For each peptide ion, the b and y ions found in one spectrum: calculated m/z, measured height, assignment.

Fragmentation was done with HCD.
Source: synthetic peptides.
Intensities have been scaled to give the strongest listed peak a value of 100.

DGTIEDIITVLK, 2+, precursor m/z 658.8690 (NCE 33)
147.113 23 y1
173.056 11 b2
260.197 28 y2
274.103 67 b3
359.265 17 y3
387.187 6 b4
460.313 35 y4
573.397 23 y5
631.257 3 b6
686.481 19 y6
801.508 48 y7
930.551 100 y8
1043.635 34 y9

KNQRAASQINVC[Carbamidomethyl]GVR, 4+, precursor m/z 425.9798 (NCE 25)
166.108 1 y3++
175.119 7 y1
246.123 7 y4++
274.187 3 y2
295.495 1 b8+++
295.658 7 y5++
331.209 53 y3
333.189 2 b9+++
335.193 1 b6++
352.679 1 y6++
371.204 4 b3
378.709 4 b7++
404.227 9 b11+++
409.221 1 y7++
442.738 100 b8++
444.238 1 y12+++
491.239 63 y4
499.281 40 b9++
556.302 57 b10++
590.308 24 y5
605.836 21 b11++
669.379 1 b6
704.351 10 y6
884.470 1 b8

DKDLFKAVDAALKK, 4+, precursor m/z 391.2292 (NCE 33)
147.113 62 y1
194.650 17 y3++
230.168 30 y4++
244.129 35 b2
265.687 45 y5++
272.504 1 y8+++
275.208 100 y2
315.203 3 y9+++
323.200 12 y6++
359.156 71 b3
364.225 3 y10+++
372.734 17 y7++
374.205 1 b6++
388.292 88 y3
392.208 4 b11+++
401.920 5 y11+++
408.253 18 y8++
409.724 18 b7++
440.262 4 y12+++
459.258 19 b8++
459.329 67 y4
472.240 37 b4
472.300 11 y9++
472.601 1 b13+++
516.772 27 b9++
530.366 33 y5
545.835 10 y10++
552.290 4 b10++
587.809 1 b11++
619.309 14 b5
645.393 59 y6
659.890 1 y12++
744.461 11 y7
747.404 7 b6
815.499 17 y8
818.441 8 b7
917.509 3 b8
943.594 1 y9
1032.536 2 b9
1103.573 1 b10

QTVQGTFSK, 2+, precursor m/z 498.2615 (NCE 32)
147.113 31 y1
230.114 14 b2
234.145 47 y2
270.145 1 y5++
329.182 12 b3
334.174 4 y6++
381.213 24 y3
383.708 2 y7++
482.261 12 y4
539.282 100 y5
667.341 46 y6
766.409 49 y7
849.410 6 b8
867.457 14 y8

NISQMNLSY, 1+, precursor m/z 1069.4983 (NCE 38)
182.081 4 y1
228.134 100 b2
269.113 7 y2
315.166 20 b3
443.225 6 b4
574.265 18 b5
688.308 2 b6

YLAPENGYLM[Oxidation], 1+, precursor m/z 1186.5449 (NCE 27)
166.053 3 y1
277.155 3 b2
279.137 11 y2
348.192 2 b3
442.201 2 y3
499.222 2 y4
613.265 8 y5
688.330 4 b6
742.308 2 y6
745.352 11 b7
839.360 100 y7
908.415 11 b8
910.398 27 y8
1021.499 9 b9

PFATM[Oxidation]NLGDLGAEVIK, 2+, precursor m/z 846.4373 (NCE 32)
147.113 60 y1
245.128 80 b2
260.197 52 y2
316.166 58 b3
359.265 29 y3
417.213 13 b4
564.249 12 b5
616.366 23 y6
729.451 41 y7
901.499 100 y9
963.424 23 b9
1014.583 30 y10
1128.626 35 y11
1275.661 22 y12
1333.609 15 b13
1447.746 19 y14